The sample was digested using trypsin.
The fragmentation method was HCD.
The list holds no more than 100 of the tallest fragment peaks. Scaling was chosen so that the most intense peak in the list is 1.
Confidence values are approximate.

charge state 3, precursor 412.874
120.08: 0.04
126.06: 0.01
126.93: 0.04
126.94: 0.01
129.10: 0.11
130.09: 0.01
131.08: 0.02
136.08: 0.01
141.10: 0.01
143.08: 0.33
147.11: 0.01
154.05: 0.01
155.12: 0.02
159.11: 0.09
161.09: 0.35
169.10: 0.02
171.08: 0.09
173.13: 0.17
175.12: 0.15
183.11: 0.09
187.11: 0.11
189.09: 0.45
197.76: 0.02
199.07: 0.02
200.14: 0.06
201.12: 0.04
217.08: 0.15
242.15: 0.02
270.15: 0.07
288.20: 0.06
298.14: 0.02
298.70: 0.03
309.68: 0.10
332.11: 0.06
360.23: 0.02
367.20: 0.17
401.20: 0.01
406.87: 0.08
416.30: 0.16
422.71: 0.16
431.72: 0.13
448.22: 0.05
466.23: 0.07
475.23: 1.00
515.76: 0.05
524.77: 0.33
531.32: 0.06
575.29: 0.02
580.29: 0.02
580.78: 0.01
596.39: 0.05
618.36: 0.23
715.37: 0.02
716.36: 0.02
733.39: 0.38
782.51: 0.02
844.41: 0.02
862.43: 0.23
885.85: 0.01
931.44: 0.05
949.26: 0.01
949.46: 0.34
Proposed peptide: STVSEDSDKIR
Conf.: 0.99
Modifications: none
Chemical formula: C49H85N15O22
Calculated monoisotopic mass: 1235.5994 Da
Matched intensity: 86%
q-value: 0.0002
Neutral mass: 1235.600 Da
Residues the ladder does not order: none
Matched peaks: 175.12 y1; 288.20 y2; 416.30 y3; 531.32 y4; 618.36 y5; 309.68 y5 2+; 733.39 y6; 367.20 y6 2+; 862.43 y7; 431.72 y7 2+; 949.46 y8; 475.23 y8 2+; 524.77 y9 2+; 575.29 y10 2+; 189.09 b2; 200.14 y3-NH3 2+; 715.37 y6-H2O; 716.36 y6-NH3; 844.41 y7-H2O; 422.71 y7-H2O 2+; 931.44 y8-H2O; 466.23 y8-H2O 2+; 515.76 y9-H2O 2+; 171.08 b2-H2O; 270.15 b3-H2O; 161.09 a2; 406.87 prec-H2O 3+; 159.11 int VS-CO; 169.10 int VS-H2O; 173.13 int TV-CO; 183.11 int TV-H2O; 187.11 int VS; 199.07 int SE-H2O; 201.12 int TV; 217.08 int SE; 332.11 int SED